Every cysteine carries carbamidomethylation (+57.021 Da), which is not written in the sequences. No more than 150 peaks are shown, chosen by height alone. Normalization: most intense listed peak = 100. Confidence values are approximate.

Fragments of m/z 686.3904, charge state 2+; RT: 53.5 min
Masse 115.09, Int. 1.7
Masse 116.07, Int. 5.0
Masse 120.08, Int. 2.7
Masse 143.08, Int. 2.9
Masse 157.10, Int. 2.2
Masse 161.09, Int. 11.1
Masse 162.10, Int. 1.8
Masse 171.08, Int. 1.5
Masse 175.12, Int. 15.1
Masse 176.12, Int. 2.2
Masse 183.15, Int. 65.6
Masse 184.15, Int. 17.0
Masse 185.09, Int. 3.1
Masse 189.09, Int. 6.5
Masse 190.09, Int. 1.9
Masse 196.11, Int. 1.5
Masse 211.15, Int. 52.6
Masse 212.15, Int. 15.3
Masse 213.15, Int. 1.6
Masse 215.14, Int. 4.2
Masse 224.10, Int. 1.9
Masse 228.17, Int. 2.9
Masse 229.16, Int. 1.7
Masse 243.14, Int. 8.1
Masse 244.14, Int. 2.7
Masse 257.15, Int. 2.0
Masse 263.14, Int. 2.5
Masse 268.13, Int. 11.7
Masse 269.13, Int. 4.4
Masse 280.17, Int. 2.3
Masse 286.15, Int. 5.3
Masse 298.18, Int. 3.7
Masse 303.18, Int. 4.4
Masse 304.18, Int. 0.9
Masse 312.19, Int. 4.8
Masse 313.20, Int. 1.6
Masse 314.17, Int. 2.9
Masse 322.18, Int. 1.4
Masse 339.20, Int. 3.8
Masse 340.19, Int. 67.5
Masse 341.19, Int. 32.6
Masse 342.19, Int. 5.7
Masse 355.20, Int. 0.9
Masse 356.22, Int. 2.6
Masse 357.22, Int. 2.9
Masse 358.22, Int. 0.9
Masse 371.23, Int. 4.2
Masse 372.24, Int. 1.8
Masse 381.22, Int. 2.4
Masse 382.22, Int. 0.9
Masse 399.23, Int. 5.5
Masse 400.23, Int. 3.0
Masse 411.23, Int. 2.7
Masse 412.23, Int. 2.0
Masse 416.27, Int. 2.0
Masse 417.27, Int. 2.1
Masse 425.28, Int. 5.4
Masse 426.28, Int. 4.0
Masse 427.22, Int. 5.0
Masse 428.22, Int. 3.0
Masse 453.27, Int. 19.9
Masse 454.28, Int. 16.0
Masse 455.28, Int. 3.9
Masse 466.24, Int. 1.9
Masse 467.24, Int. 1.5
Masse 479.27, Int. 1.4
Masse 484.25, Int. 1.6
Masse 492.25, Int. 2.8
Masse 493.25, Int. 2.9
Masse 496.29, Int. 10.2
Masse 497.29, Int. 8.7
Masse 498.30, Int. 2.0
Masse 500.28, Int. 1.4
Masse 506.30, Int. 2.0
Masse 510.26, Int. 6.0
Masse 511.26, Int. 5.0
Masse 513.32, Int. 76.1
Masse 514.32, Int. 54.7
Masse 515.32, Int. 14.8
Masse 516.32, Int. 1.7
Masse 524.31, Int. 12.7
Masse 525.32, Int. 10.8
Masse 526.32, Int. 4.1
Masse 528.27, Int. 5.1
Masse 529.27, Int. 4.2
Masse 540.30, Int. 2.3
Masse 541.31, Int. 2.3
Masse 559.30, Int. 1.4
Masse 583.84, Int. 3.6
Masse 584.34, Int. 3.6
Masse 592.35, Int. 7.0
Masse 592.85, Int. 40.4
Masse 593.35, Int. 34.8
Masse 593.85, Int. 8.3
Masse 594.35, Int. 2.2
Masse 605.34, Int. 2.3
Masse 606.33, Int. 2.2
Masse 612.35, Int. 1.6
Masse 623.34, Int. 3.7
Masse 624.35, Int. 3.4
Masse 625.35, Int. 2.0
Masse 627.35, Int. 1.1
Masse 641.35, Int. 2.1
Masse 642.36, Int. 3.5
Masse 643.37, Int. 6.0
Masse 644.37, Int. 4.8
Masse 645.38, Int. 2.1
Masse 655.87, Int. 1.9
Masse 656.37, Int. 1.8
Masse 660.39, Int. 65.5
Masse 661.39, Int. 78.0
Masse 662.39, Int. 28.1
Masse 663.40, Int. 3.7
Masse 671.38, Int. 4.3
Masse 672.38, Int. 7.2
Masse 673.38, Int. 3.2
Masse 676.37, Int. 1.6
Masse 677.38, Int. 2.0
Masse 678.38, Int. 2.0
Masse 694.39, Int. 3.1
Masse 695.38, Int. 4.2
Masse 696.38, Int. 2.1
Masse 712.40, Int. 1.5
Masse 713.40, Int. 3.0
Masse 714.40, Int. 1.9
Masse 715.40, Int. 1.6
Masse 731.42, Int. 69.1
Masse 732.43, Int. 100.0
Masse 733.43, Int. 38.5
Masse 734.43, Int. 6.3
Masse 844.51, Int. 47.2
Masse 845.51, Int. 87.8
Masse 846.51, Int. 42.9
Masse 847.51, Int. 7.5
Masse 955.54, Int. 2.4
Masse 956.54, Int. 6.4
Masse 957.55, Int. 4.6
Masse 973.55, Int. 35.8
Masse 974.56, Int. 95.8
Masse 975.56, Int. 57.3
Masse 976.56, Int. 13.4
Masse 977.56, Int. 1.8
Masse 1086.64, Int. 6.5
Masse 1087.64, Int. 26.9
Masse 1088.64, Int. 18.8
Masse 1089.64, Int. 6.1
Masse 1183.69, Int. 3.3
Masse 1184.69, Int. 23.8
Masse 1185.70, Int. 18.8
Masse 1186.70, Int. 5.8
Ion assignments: 175.12 y1 +R; 303.18 y2 +Q; 416.27 y3 +L; 513.32 y4 +P; 660.39 y5 +F; 731.42 y6 +A; 844.51 y7 +L; 973.55 y8 +E; 1086.64 y9 +L; 1183.69 y10 +P; 592.35 y10²⁺; 189.09 b2 +TS; 399.23 b4 +PL; 528.27 b5 +E; 641.35 b6 +L; 712.40 b7 +A; 496.29 y4-NH3; 955.54 y8-H2O; 627.35 y11-NH3²⁺; 171.08 b2-H2O; 268.13 b3-H2O; 381.22 b4-H2O; 510.26 b5-H2O; 623.34 b6-H2O; 694.39 b7-H2O; 161.09 a2; 371.23 a4; 500.28 a5; 280.17 internal-SPL-H2O; 298.18 internal-SPL; 314.17 internal-ELA; 322.18 internal-PLE-H2O; 339.20 internal-PLQ; 340.19 internal-PLE; 356.22 internal-LEL; 358.22 internal-FPL; 427.22 internal-SPLE; 453.27 internal-PLEL; 524.31 internal-PLELA; 671.38 internal-PLELAF; 120.08 immonium F; 162.10 a2 iso1; 176.12 y1 iso1; 190.09 b2 iso1; 269.13 b3-H2O iso1; 304.18 y2 iso1; 341.19 internal-PLE iso1; 342.19 internal-PLE iso2; 372.24 a4 iso1; 382.22 b4-H2O iso1; 400.23 b4 iso1; 428.22 internal-SPLE iso1; 514.32 y4 iso1; 515.32 y4 iso2; 516.32 y4 iso3
Plausible peptides:
- TSPLELAFPLQR, 0.99
Modified residues: none
Chemical formula: C63H102N16O18
Monoisotopic mass: 1370.7558 Da
Backbone bonds with an ion: 10 of 11
Observed mass: 1370.766 Da

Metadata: Source species: Homo sapiens. Peptides were generated by digestion with trypsin. Method used for fragmentation: HCD.